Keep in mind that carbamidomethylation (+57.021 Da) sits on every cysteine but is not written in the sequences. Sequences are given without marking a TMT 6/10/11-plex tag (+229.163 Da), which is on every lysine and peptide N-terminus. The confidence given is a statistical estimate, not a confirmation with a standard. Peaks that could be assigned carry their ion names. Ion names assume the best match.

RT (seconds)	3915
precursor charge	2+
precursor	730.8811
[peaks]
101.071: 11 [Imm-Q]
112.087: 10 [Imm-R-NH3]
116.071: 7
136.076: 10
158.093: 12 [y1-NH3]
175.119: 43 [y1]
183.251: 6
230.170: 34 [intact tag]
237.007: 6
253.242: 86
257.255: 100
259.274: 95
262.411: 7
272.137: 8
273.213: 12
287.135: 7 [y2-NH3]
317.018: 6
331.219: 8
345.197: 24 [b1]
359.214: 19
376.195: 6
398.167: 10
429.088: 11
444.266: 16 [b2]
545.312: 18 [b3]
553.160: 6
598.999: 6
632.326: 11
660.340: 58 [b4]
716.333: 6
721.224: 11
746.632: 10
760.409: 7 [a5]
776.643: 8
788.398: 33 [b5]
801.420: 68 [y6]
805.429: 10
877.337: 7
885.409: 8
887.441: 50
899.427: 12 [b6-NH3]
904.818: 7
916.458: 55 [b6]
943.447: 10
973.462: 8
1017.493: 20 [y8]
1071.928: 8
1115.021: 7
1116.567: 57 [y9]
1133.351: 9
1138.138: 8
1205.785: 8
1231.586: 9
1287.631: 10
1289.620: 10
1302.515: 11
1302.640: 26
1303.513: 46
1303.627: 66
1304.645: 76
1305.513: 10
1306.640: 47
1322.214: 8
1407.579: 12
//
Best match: DVTDQQLQER
Reliability: confident
Modified residues: only the fixed ones; Molecular formula: C57[13C]4H102N17[15N]O23; Precursor mass error: +0.5 ppm; Share of listed intensity explained: 34%; Bonds covered: 7 of 9; Protein match: long-chain-fatty-acid--CoA ligase (MGAL_10B048638, A0A8B6BSQ7); Species: Mytilus galloprovincialis; Order not fixed by the main ion series: L7-E9

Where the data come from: Taxon: Mytilus galloprovincialis. The digestion used trypsin. MS/MS acquired on LTQ Orbitrap Elite.